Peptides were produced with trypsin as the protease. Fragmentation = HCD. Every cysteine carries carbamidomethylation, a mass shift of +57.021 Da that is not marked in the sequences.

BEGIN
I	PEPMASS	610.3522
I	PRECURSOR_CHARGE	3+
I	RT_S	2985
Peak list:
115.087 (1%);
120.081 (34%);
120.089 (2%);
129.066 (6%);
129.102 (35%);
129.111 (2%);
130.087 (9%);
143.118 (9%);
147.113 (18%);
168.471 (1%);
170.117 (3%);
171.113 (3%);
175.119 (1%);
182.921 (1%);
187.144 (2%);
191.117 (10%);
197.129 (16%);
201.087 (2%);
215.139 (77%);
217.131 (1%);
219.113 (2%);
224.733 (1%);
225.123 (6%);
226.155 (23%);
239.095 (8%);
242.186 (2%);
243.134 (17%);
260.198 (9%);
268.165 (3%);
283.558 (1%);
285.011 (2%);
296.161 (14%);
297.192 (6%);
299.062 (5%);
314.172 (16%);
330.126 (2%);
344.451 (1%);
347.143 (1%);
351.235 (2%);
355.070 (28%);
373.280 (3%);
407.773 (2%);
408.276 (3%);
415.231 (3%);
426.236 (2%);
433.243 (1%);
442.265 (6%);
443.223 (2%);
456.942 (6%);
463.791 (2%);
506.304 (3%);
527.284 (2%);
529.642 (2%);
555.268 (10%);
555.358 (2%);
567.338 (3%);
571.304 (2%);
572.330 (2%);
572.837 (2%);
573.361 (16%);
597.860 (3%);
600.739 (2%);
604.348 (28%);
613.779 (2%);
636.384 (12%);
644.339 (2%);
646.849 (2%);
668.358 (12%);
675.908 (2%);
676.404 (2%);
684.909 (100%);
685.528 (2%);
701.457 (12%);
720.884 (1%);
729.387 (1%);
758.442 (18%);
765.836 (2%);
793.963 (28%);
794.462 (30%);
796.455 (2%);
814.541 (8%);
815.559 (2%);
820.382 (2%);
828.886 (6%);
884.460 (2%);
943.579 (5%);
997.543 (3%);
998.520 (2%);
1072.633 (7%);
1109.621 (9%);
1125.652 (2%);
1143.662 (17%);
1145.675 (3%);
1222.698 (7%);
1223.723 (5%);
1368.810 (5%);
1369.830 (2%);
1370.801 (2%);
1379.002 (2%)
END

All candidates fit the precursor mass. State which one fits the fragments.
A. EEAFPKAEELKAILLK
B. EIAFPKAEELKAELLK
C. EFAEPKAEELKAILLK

Answer: B
b and y ion matches: 5 for A, 20 for B and 4 for C.

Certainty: confident, 99%
Matched peaks:
| m/z | ion |
|---|---|
| 147.11 | y1 |
| 260.20 | y2 |
| 373.28 | y3 |
| 187.14 | y3²⁺ |
| 573.36 | y5 |
| 701.46 | y6 |
| 351.24 | y6²⁺ |
| 814.54 | y7 |
| 407.77 | y7²⁺ |
| 943.58 | y8 |
| 1072.63 | y9 |
| 1143.66 | y10 |
| 572.33 | y10²⁺ |
| 636.38 | y11²⁺ |
| 1368.81 | y12 |
| 684.91 | y12²⁺ |
| 758.44 | y13²⁺ |
| 793.96 | y14²⁺ |
| 529.64 | y14³⁺ |
| 567.34 | y15³⁺ |
| 243.13 | b2 |
| 314.17 | b3 |
| 129.10 | y1-H2O |
| 130.09 | y1-NH3 |
| 242.19 | y2-H2O |
| 1125.65 | y10-H2O |
| 675.91 | y12-H2O²⁺ |
| 225.12 | b2-H2O |
| 296.16 | b3-H2O |
| 215.14 | a2 |
| 604.35 | precursor-H2O³⁺ |
| 191.12 | AF-CO internal |
| 201.09 | AE internal |
| 219.11 | AF internal |
| 226.16 | PK internal |
| 297.19 | PKA internal |
| 426.24 | PKAE internal |
| 442.27 | ELKA internal |
| 668.36 | PKAEEL internal |
| 120.08 | immonium F |
| 572.84 | y10²⁺+i |
| 676.40 | y12-H2O²⁺+i |
| 794.46 | y14²⁺+i |